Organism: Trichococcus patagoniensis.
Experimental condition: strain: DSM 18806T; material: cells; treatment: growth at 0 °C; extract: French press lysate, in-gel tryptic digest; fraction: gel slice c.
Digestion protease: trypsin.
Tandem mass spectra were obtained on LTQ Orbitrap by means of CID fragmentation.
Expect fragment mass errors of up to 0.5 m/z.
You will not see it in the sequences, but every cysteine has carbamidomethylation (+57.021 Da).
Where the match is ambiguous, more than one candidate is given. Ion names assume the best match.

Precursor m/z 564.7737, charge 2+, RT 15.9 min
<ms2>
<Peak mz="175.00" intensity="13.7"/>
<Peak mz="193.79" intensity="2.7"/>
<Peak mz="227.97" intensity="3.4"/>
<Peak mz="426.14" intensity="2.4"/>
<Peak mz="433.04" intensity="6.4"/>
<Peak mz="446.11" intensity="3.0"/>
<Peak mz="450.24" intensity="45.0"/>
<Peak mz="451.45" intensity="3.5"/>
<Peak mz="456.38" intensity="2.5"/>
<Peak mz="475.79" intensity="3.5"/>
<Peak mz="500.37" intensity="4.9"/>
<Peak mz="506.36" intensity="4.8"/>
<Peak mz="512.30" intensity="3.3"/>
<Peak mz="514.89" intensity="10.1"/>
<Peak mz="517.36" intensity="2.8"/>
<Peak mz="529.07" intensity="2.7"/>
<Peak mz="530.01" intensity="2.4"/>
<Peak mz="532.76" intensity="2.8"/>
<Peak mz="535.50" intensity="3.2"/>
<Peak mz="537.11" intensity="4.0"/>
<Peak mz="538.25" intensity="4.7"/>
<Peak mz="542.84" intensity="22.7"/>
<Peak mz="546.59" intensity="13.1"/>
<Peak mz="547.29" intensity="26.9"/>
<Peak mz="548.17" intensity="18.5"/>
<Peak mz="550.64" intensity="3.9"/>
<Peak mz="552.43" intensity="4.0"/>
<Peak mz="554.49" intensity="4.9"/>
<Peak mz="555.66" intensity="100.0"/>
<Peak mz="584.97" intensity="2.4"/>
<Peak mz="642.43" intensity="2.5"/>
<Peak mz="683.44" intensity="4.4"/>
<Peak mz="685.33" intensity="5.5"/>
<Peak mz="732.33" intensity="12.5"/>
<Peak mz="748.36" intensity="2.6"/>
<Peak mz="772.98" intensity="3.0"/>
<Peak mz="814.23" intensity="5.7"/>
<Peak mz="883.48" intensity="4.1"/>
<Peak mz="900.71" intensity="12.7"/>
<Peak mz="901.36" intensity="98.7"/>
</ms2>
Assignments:
y1: 175.00
b2: 227.97
b4-H2O: 426.14
y4: 538.25
precursor-H2O++: 555.66
y5: 685.33
y7: 901.36
Rank 1: VQSEM[Oxidation]LSYR
Match confidence: 99%
PTMs: oxidation on M5; Elemental formula: C47H77N13O17S; Protein match: Phosphoserine aminotransferase (serC, A0A2T5IN74); Precursor neutral mass: 1127.533 Da; Order taken from the database: V1-Q2, S3-E4, L6-Y8